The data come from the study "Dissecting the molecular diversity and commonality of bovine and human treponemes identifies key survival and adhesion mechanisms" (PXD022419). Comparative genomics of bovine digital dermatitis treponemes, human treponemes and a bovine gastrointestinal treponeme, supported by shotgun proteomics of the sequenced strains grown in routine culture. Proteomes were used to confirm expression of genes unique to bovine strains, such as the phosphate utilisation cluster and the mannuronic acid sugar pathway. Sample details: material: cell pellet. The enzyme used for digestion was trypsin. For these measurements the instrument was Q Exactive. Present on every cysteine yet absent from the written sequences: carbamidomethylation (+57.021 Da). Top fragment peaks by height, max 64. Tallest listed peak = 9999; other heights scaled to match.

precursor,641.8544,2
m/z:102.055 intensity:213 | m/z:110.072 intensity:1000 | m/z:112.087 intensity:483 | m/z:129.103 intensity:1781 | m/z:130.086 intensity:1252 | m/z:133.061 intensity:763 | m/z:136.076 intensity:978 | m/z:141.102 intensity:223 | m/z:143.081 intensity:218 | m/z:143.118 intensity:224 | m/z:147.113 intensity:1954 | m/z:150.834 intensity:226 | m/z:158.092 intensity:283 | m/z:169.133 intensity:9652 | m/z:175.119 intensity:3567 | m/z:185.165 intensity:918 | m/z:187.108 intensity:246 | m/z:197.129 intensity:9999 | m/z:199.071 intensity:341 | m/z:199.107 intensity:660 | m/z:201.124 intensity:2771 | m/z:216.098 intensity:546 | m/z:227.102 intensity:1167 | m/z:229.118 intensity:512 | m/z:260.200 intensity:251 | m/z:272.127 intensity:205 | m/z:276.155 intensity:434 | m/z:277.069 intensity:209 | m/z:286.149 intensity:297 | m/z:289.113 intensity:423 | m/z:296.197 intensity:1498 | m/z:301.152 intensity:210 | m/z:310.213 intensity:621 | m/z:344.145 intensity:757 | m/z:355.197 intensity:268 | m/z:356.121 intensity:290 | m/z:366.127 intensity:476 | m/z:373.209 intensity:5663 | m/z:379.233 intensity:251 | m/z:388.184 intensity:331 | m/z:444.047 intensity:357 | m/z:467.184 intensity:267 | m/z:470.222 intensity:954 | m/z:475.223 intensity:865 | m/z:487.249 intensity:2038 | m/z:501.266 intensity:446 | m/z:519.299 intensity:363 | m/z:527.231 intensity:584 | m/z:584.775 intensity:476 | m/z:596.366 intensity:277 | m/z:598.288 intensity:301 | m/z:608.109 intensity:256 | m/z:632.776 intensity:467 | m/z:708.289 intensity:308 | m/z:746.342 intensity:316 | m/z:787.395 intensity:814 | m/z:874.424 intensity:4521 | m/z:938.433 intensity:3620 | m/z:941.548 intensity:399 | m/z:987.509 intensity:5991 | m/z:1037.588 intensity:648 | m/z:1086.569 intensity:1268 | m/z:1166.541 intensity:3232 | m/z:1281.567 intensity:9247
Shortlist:
1. VPVISSNVNPEK (prob. 99%)
Mods: none | Theoretical neutral mass: 1281.6929 Da | Order taken from the database: V1-P2, S6-V8
Peaks accounted for: 147.113 (y1) | 276.155 (y2) | 373.209 (y3) | 487.249 (y4) | 787.395 (y7) | 874.424 (y8) | 987.509 (y9) | 1086.569 (y10) | 197.129 (b2) | 296.197 (b3) | 129.103 (y1-H2O) | 130.086 (y1-NH3) | 355.197 (y3-H2O) | 470.222 (y4-NH3) | 169.133 (a2) | 199.107 (internal PE-CO) | 201.124 (internal IS) | 227.102 (internal PE) | 289.113 (internal SSN) | 301.152 (internal SNV) | 310.213 (internal PVI) | 388.184 (internal SSNV) | 102.055 (imm(E))